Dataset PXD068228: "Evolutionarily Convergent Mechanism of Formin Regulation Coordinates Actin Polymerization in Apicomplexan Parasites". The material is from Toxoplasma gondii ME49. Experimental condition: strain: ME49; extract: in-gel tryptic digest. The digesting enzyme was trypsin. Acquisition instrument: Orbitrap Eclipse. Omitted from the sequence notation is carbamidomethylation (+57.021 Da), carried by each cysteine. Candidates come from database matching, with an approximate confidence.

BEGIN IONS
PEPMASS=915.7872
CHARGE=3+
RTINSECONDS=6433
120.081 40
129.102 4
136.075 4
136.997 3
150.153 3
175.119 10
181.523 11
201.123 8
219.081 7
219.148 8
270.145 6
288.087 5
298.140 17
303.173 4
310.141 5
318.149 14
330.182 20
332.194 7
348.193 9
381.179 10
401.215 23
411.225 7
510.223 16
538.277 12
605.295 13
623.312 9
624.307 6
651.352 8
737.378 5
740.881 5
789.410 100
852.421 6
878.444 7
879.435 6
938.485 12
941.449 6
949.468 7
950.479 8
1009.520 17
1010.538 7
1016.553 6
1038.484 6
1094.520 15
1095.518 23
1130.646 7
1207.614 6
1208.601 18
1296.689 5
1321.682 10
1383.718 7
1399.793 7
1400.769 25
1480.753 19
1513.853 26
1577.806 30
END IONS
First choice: LSFVSSLDDGFPPSTSVATWLHPER (99%)
Modified residues: none; Formula: C125H185N31O39; Calculated mass: 2744.3446 Da; Precursor error: -1.8 ppm; Bonds covered: 12 of 24; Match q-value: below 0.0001; Protein: Uncharacterized protein (TGME49_257430, A0A125YXV7); Protein positions: 1892-1916; Species: Toxoplasma gondii; Observed mass: 2744.340 Da; Residues whose order the peaks leave open: L1-S2, V4-F11, T15-V17, T19-W20, P23-E24
Peak identities: 175.12 y1, 401.22 y3, 538.28 y4, 651.35 y5, 938.49 y7, 1009.52 y8, 1296.69 y11, 1383.72 y12, 1480.75 y13, 740.88 y13++, 1577.81 y14, 789.41 y14++, 201.12 b2, 348.19 b3, 330.18 b3-H2O, 120.08 imm F